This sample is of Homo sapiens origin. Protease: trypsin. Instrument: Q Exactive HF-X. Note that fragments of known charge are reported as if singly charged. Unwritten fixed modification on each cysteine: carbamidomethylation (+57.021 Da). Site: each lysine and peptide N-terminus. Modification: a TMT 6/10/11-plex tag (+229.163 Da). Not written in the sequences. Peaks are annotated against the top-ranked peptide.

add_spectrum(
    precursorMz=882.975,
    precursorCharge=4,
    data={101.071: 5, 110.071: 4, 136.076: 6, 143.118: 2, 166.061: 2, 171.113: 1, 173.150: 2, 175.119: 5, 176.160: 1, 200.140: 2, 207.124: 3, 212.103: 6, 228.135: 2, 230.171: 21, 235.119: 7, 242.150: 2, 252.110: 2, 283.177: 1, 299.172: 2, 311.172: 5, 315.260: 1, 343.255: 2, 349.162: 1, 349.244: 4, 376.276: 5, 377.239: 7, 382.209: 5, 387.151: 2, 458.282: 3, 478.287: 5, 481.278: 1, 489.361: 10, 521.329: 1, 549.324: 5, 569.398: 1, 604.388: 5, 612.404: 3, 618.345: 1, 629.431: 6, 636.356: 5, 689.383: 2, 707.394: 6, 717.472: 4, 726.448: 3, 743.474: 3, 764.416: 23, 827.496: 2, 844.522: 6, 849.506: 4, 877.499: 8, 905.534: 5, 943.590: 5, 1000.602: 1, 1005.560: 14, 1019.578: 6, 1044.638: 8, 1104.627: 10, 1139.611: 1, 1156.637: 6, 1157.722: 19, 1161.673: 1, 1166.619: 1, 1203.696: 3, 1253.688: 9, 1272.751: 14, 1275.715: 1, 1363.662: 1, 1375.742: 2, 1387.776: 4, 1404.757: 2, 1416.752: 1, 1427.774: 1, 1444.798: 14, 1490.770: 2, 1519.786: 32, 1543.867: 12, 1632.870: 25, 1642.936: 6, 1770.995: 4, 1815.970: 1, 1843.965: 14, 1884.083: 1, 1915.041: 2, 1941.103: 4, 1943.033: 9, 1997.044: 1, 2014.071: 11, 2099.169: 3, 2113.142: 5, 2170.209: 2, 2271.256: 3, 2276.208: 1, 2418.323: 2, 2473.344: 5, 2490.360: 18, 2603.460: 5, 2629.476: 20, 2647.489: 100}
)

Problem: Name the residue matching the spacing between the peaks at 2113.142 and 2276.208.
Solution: The step is 163.066; tyrosine (Y) has residue mass 163.063 and matches it.

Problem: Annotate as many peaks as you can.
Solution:
376.276	y1+
489.361	y2+
604.388	y3+
717.472	y4+
905.534	y6+
1019.578	y7+
1156.637	y8+
1253.688	y9+
1416.752	y10+
1005.560	y16++
343.255	b1+
458.282	b2+
1161.673	b6+
1275.715	b7+
1404.757	b8+
1519.786	b9+
1632.870	b10+
1843.965	b12+
1943.033	b13+
2014.071	b14+
2113.142	b15+
2276.208	b16+
1139.611	y8-NH3+
618.345	y9-H2O++
1997.044	b14-NH3+
315.260	a1+
1815.970	a12+
1915.041	a13+
311.172	int. PNV
349.162	int. PHN
382.209	int. PNVA
481.278	int. PNVAV
110.071	Imm-H
136.076	Imm-Y
230.171	whole tag

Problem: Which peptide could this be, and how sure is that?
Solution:
1. IDCVSKNEDIPNVAVYPHNGMIDLK	99%

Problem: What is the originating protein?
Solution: Sodium/potassium-transporting ATPase subunit beta-3 (ATP1B3, P54709), residues 189 to 213.

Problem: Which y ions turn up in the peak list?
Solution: y1, y2, y3, y4, y6, y7, y8, y9, y10 and y16.

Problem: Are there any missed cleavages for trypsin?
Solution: Yes: after K6 (1 in all).